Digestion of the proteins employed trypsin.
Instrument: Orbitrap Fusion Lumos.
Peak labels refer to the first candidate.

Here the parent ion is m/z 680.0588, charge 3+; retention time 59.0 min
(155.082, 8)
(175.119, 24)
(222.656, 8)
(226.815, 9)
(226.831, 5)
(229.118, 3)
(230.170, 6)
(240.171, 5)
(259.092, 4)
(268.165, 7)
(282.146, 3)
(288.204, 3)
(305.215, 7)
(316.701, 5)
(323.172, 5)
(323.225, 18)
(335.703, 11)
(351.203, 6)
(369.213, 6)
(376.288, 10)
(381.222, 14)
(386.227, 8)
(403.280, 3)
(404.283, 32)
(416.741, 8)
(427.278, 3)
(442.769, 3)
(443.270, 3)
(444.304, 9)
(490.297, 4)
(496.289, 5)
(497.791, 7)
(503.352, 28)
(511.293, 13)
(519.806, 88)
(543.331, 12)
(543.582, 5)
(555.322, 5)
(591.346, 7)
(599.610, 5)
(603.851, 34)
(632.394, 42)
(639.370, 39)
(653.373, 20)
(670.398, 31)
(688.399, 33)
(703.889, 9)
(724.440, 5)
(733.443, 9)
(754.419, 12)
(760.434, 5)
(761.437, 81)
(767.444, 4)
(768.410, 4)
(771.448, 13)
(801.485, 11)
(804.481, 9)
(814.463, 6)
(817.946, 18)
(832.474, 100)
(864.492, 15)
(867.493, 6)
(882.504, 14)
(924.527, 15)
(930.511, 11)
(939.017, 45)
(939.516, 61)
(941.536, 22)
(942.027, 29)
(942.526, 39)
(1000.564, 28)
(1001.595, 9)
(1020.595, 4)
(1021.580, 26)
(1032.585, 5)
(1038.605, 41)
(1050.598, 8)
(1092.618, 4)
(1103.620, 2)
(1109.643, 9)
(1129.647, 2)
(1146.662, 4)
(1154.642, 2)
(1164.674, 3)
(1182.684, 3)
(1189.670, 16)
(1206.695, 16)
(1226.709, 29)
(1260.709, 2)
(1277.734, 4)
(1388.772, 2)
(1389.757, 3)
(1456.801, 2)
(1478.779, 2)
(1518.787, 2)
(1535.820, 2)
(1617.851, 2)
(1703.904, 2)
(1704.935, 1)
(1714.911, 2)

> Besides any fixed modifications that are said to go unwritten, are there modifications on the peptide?
Yes, the following: a TMTpro tag on the N-terminus.

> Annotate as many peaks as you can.
y(1)+ +R 175.12, y(3)+ +LR 444.30, y(3)++ 222.66, y(5)+ +PE 670.40, y(5)++ 335.70, y(6)+ +T 771.45, y(6)++ 386.23, y(7)++ +I 442.77, y(9)+ +PG 1038.61, y(9)++ 519.81, y(10)+ +A 1109.64, y(10)++ 555.32, y(11)+ +P 1206.70, y(11)++ 603.85, y(12)+ +A 1277.73, y(12)++ 639.37, y(13)++ +E 703.89, y(14)+ +E 1535.82, y(14)++ 768.41, y(15)++ +V 817.95, b(1)+ +(tmtpro)-V 404.28, b(2)+ +V 503.35, b(3)+ +E 632.39, b(4)+ +E 761.44, b(5)+ +A 832.47, b(7)+ +PA 1000.56, b(9)+ +PG 1154.64, y(3)-NH3+ 427.28, y(5)-NH3+ 653.37, y(6)-NH3+ 754.42, y(8)-NH3+ 924.53, y(9)-H2O+ 1020.60, y(9)-NH3+ 1021.58, y(9)-NH3++ 511.29, y(10)-NH3+ 1092.62, y(11)-NH3+ 1189.67, y(12)-NH3+ 1260.71, y(13)-H2O+ 1388.77, y(13)-NH3+ 1389.76, y(14)-NH3+ 1518.79, y(15)-NH3+ 1617.85, b(5)-H2O+ 814.46, a(1)+ 376.29, a(4)+ 733.44, a(5)+ 804.48, int. PG 155.08, int. VE 229.12, int. EE 259.09, int. PGI 268.17, int. PAPG 323.17, int. PGIT 369.21, int. PELR 496.29, whole tag 305.22, y(7)++ isotope 443.27

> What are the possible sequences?
(tmtpro)-VVEEAPAPGITPELRR
Confidence in the match: 0.99